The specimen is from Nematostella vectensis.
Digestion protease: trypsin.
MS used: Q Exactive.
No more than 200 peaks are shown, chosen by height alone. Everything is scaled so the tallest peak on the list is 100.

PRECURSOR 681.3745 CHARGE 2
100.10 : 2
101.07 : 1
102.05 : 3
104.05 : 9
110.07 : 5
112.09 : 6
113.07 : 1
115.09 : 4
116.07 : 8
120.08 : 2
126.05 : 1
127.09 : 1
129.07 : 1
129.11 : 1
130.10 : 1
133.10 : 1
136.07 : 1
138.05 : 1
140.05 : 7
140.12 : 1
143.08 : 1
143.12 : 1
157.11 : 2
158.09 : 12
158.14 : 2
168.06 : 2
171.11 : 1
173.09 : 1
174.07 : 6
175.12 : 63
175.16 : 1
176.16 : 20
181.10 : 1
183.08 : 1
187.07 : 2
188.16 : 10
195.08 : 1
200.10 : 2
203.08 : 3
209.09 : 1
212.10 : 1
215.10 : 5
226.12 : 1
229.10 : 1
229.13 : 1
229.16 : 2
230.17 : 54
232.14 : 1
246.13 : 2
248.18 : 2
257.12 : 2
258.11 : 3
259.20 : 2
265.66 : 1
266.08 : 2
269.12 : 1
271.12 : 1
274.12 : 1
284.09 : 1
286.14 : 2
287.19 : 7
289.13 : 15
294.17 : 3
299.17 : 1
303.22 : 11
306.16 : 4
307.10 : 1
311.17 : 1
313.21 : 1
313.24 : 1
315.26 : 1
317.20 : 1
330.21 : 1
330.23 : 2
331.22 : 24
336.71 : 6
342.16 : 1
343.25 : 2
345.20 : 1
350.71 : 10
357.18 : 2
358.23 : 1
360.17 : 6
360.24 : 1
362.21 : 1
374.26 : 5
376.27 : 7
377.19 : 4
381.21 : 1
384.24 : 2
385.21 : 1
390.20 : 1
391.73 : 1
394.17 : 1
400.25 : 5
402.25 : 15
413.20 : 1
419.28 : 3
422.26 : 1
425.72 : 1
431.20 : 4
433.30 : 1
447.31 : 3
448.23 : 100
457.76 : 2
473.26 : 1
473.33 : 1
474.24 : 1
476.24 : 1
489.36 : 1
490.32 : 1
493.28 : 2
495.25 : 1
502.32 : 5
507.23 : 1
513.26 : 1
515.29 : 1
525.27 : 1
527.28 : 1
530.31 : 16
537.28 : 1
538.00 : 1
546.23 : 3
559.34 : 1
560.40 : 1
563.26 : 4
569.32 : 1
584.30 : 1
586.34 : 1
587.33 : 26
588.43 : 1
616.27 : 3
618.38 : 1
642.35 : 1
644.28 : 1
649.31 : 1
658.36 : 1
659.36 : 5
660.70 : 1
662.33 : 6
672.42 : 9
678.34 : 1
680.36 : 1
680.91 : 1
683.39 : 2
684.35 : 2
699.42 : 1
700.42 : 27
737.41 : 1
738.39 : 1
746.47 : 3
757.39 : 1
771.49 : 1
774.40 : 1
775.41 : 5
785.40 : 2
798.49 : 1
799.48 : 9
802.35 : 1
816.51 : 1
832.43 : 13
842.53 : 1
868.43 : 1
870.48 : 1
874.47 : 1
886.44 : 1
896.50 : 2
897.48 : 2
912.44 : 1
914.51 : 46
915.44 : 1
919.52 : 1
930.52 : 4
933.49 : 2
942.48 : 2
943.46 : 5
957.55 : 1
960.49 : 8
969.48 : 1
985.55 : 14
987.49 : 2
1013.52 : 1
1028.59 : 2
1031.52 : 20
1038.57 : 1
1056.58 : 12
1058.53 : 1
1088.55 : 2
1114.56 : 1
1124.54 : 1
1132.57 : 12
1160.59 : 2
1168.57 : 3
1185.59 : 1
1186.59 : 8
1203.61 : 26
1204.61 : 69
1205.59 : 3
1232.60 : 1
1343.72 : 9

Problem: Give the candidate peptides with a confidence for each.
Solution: {"[TMT6plex]-TAQGIVDAAMR": "very strong"}

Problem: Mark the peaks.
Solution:
ion	m/z
y1	175.12
y2	306.16
y3	377.19
y4	448.23
y5	563.26
y6	662.33
y7	775.41
y8	832.43
y9	960.49
y10	1031.52
b1	331.22
b2	402.25
b3	530.31
b4	587.33
b5	700.42
b6	799.48
b7	914.51
b8	985.55
b9	1056.58
y1-H2O	157.11
y1-NH3	158.09
y2-NH3	289.13
y3-NH3	360.17
y4-NH3	431.20
y5-NH3	546.23
y9-H2O	942.48
y9-NH3	943.46
y10-H2O	1013.52
b2-H2O	384.24
b4-H2O	569.32
b5-NH3	683.39
b7-H2O	896.50
b7-NH3	897.48
b9-H2O	1038.57
a1	303.22
a2	374.26
a3	502.32
a4	559.34
a5	672.42
a6	771.49
a8	957.55
a9	1028.59
AA-CO internal	115.09
AA internal	143.08
GI-CO internal	143.12
GI internal	171.11
DA internal	187.07
AQ internal	200.10
AM internal	203.08
VD internal	215.10
AQG internal	257.12
DAA internal	258.11
AAM internal	274.12
VDA internal	286.14
QGI internal	299.17
VDAA internal	357.18
GIVD internal	385.21
imm(Q)	101.07
imm(M)	104.05
imm(R-NH3)	112.09
imm(R)	129.11
whole tag	230.17

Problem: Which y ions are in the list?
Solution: y1, y2, y3, y4, y5, y6, y7, y8, y9 and y10.

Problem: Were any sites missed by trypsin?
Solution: Count: 0.